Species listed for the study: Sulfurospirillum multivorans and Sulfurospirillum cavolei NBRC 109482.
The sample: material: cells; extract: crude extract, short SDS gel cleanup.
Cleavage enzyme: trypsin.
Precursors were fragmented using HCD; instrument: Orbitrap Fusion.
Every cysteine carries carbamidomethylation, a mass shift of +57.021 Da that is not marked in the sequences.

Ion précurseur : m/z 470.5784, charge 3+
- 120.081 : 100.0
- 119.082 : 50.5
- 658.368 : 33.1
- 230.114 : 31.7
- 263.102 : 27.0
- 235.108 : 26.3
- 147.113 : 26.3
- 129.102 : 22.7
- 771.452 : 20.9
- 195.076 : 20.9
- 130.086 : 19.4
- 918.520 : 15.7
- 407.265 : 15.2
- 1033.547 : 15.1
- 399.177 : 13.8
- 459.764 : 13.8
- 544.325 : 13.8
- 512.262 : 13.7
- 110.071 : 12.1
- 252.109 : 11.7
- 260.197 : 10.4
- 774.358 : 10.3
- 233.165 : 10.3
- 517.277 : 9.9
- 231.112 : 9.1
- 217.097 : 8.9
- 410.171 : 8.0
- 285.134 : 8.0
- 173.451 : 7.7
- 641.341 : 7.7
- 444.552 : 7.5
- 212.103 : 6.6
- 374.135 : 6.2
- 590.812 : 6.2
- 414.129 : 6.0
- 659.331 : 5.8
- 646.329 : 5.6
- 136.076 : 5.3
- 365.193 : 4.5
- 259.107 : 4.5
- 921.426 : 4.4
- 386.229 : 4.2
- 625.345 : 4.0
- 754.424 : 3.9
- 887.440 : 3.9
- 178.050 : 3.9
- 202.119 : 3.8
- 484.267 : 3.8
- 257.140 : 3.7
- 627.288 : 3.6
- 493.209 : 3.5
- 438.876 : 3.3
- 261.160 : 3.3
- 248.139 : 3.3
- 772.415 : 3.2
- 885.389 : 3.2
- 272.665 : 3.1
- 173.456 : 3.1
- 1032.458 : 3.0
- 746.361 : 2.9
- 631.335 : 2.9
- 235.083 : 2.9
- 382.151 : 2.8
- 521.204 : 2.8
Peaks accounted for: {"y_1 +K": 147.113, "y_2 +L": 260.197, "y_3 +F": 407.265, "y_4 +H": 544.325, "y_4^2+": 272.665, "y_5 +N": 658.368, "y_6 +I": 771.452, "y_6^2+": 386.229, "y_7 +F": 918.520, "y_7^2+": 459.764, "y_8 +D": 1033.547, "y_8^2+": 517.277, "y_9^2+ +F": 590.812, "b_2 +TQ": 230.114, "y_1-H2O": 129.102, "y_1-NH3": 130.086, "y_5-NH3": 641.341, "y_6-NH3": 754.424, "y_10-NH3^2+": 646.329, "b_2-H2O": 212.103, "a_2": 202.119, "internal-FI-CO": 233.165, "internal-FD-CO": 235.108, "internal-NH": 252.109, "internal-HF-CO": 257.140, "internal-FI": 261.160, "internal-FD": 263.102, "internal-HF": 285.134, "internal-INH": 365.193, "internal-NHF": 399.177, "internal-FDF": 410.171, "internal-FINH": 512.262, "H immonium": 110.071, "F immonium": 120.081}
Top candidate: TQFDFINHFLK (99%)
Modifications: none | Calculated monoisotopic mass: 1408.7139 Da | Mass error: -0.4 ppm | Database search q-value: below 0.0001 | Protein: S-adenosylmethionine-dependent methyltransferase (SMUL_1926, A0AA86APE9) | Residues: 137-147 | Protein's organism: Sulfurospirillum multivorans | Order not shown by the fragments: T1-Q2